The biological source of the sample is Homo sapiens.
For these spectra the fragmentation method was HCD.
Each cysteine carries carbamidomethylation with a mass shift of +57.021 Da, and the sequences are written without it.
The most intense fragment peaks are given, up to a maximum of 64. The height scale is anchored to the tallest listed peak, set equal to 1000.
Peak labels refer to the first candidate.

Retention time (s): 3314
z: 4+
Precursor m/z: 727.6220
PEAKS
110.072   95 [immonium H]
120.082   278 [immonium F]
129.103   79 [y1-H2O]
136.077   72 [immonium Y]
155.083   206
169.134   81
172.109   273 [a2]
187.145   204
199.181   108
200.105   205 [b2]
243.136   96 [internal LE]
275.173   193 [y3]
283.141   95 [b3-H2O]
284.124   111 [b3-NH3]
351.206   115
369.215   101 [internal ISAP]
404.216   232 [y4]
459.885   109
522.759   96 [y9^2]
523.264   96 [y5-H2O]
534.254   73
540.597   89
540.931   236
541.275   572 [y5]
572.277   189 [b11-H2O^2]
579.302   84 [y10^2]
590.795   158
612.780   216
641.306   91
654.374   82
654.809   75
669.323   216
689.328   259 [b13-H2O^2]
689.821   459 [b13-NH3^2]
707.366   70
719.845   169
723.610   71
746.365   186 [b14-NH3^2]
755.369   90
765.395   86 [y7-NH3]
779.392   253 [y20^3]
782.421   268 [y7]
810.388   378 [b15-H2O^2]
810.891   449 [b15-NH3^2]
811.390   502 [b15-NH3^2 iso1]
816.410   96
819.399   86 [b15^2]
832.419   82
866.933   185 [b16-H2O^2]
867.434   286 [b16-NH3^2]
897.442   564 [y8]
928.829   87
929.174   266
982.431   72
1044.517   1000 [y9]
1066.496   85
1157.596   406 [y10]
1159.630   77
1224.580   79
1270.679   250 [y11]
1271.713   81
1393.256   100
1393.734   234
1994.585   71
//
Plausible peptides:
* QATISAPHM(ox)HAYALELLFDQLHEGAK, probability 90%
Modified residues: oxidation on M9
Monoisotopic mass: 2906.4385 Da
Precursor error: +7.0 ppm
Intensity explained: 69%
Protein: Protein-L-isoaspartate(D-aspartate) O-methyltransferase (PCMT1, P22061)
Organism: Homo sapiens
Measured neutral mass: 2906.459 Da
Stretches of unproven order: Q1-A2, T3-A6, P7-E15, Q20-L21, G24-K26